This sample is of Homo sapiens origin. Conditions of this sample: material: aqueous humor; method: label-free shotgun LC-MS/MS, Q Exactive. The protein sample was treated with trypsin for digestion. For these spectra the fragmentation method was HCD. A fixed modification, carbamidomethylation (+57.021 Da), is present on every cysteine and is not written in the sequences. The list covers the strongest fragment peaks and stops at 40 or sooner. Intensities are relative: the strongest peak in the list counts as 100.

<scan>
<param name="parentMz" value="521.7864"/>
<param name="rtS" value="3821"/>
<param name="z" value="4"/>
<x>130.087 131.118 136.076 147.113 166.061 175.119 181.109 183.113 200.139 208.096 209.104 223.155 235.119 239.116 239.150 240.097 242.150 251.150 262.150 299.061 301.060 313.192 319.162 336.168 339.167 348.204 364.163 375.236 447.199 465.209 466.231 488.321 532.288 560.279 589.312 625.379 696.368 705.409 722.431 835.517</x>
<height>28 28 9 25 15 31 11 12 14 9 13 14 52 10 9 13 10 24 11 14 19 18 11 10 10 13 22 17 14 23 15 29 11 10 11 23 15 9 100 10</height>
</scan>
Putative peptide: LQQVLHAGSGPCLPHLLSR isolated at M+1, probability 0.90
Matched intensity: 37%
Backbone bonds with an ion: 8 of 18
Species: Homo sapiens
Observed mass: 2083.116 Da (M+1 peak)
Peak labels:
175.119 → y1
242.150 → b2
262.150 → y2
313.192 → y5^2+
348.204 → internal LPH
375.236 → y3
488.321 → y4
625.379 → y5
705.409 → y6-NH3
722.431 → y6
835.517 → y7